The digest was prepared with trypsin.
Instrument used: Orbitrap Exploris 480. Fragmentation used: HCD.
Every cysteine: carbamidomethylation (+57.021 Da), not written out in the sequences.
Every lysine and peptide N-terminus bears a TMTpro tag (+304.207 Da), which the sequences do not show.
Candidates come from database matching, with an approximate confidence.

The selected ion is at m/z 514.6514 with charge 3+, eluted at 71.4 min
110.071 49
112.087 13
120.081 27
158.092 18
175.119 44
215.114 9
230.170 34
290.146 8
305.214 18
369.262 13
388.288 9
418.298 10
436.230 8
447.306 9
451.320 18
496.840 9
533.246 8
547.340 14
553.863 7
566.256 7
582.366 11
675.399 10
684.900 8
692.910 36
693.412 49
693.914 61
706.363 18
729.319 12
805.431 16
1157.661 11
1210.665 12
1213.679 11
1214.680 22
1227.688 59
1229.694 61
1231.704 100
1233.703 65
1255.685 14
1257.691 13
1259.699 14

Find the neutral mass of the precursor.
Applying (m/z − 1.00728) × 3 yields 1540.932 Da.

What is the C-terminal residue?
It is arginine (R).

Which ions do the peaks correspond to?
imm. R-NH3 112.09
imm. F 120.08
y1-NH3 158.09
y1 175.12
y2-NH3 215.11
whole tag 305.21
b1^2+ 369.26
y4 436.23
b3^2+ 447.31
b4^2+ 496.84
y5-NH3 533.25
b5^2+ 553.86
y7 706.36
y8 805.43

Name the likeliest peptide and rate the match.
KVGVNGFGR 99%

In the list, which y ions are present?
y1, y4, y7 and y8.

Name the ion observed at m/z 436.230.
mz=436.230; ion=y4; description=the last 4 residues (GFGR), charge 1+

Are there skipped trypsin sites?
The count is 1, after K1.

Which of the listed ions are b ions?
b1, b3, b4 and b5.